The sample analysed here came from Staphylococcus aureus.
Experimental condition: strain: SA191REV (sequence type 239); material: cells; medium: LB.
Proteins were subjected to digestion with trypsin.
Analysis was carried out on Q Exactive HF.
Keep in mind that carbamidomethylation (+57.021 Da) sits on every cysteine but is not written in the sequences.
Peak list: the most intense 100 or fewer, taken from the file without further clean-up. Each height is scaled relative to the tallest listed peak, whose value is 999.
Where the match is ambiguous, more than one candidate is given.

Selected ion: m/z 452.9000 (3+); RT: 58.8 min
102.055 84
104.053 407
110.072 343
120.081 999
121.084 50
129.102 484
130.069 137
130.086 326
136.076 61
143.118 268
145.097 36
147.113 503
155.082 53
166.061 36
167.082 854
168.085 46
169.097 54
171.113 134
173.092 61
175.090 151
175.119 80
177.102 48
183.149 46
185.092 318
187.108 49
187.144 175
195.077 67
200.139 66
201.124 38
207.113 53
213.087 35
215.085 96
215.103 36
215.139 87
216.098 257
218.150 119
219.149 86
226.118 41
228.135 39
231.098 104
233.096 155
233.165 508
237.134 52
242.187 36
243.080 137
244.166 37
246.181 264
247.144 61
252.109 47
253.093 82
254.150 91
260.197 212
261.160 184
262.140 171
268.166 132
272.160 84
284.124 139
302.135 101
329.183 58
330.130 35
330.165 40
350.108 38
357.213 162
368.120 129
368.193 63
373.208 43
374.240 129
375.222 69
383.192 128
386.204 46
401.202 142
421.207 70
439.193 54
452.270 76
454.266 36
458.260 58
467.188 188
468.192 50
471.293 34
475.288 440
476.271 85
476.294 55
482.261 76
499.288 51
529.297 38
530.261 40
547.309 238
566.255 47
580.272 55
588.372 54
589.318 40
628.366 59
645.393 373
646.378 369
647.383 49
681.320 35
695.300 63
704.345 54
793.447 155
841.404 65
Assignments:
m/z 104.05: imm. M
m/z 110.07: imm. H
m/z 129.10: y1-H2O+
m/z 130.09: y1-NH3+
m/z 147.11: y1+
m/z 175.09: a2+
m/z 262.14: y2+
m/z 357.21: y3-H2O+
m/z 375.22: y3+
m/z 421.21: y7++
m/z 589.32: y5+
m/z 704.35: y6+
m/z 841.40: y7+
Hits:
#1 MATLVHDDVIDK, fairly high
Elemental formula: C58H97N15O20S
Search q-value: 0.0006
Stretches of unproven order: M1-V5, D8-V9